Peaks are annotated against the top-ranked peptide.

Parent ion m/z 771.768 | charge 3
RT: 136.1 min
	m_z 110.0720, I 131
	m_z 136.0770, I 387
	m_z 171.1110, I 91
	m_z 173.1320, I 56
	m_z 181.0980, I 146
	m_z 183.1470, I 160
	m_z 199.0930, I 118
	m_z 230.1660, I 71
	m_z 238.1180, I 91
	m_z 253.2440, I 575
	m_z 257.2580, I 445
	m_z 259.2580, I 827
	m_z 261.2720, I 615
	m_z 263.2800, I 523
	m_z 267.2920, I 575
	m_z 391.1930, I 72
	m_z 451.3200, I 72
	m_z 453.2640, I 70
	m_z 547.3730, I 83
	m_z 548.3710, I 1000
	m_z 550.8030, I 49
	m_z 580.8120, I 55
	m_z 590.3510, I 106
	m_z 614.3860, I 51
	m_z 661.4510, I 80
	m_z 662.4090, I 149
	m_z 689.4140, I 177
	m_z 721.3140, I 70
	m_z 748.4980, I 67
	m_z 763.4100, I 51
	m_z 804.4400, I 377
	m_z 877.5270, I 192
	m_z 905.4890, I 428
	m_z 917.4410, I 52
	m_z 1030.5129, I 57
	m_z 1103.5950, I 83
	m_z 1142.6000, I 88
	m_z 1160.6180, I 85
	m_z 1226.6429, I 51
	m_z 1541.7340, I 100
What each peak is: y1 +K(+304.21) at 451.3200; y2 +P at 548.3710; y3 +L at 661.4510; y4 +S at 748.4980; y5 +E at 877.5270; b3 +(+304.21)-DGL at 590.3510; b4 +V at 689.4140; b5 +D at 804.4400; b6 +T at 905.4890; b8 +PT at 1103.5950; b9 +G at 1160.6180; b9-H2O at 1142.6000; immonium Y at 136.0770
First choice: (+304.21)-DGLVDTPTGYIESLPK(+304.21)
Chance of being right: 0.99
Molecular formula: C92[13C]14H171N19[15N]4O33
Theoretical neutral mass: 2312.2761 Da
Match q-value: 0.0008
Order not shown by the fragments: D1-L3, P7-T8, Y10-I11

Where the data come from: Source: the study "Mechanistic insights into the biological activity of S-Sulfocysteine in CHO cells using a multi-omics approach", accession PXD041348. The sample was prepared from Cricetulus griseus. Experimental condition: run type: fraction series; strain: CHO-K1 GS; material: cells; extract: tryptic peptides, high pH reversed-phase fraction; fraction: fraction 2. Peptides were produced with trypsin as the protease. For these measurements the instrument was timsTOF Pro.